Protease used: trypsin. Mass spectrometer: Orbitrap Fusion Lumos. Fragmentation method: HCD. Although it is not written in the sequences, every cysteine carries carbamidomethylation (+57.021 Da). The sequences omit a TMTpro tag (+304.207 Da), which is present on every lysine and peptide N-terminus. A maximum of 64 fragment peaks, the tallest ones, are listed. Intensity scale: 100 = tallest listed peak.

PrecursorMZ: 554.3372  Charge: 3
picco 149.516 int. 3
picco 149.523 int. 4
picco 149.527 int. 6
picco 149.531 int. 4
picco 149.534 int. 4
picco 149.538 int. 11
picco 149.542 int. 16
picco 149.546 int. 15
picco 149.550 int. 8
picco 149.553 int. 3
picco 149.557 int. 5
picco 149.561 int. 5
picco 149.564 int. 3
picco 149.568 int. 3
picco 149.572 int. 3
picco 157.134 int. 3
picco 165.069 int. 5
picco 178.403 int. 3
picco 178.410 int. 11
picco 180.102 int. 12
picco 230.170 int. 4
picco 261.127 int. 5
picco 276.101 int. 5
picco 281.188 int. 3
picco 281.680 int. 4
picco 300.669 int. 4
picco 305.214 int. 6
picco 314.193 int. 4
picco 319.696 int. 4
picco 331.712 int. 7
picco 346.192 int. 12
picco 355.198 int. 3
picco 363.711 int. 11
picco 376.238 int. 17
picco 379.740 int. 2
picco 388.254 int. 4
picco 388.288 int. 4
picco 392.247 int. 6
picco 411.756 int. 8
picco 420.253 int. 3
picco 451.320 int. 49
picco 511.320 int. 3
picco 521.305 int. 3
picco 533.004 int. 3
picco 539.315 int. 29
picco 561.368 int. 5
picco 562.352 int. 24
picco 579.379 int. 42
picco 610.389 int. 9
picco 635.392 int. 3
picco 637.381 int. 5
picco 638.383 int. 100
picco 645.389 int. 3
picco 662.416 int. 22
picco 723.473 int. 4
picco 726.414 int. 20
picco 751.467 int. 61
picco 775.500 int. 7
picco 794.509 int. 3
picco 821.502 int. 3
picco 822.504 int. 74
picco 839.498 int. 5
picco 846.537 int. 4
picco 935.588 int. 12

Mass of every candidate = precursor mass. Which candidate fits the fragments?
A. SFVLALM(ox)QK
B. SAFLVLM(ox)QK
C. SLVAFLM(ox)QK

A - SFVLALM(ox)QK. The b and y ions that match come to 12 for A, 10 for B and 10 for C.

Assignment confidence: almost certain
Peak labels: int(LM(ox)) at 261.127, int(M(ox)Q) at 276.101, y2-NH3²⁺ at 281.680, intact tag at 305.214, y3-CH4SO²⁺ at 331.712, y3-NH3²⁺ at 355.198, y3²⁺ at 363.711, y4-CH4SO²⁺ at 388.254, b1 at 392.247, y4²⁺ at 420.253, y1 at 451.320, a2 at 511.320, b2-H2O at 521.305, precursor-CH4SO³⁺ at 533.004, b2 at 539.315, y2-H2O at 561.368, y2-NH3 at 562.352, y2 at 579.379, a3 at 610.389, b3 at 638.383, y3-CH4SO at 662.416, a4 at 723.473, y3 at 726.414, b4 at 751.467, y4-CH4SO at 775.500, a5 at 794.509, b5 at 822.504, y4 at 839.498, y5-CH4SO at 846.537, b6 at 935.588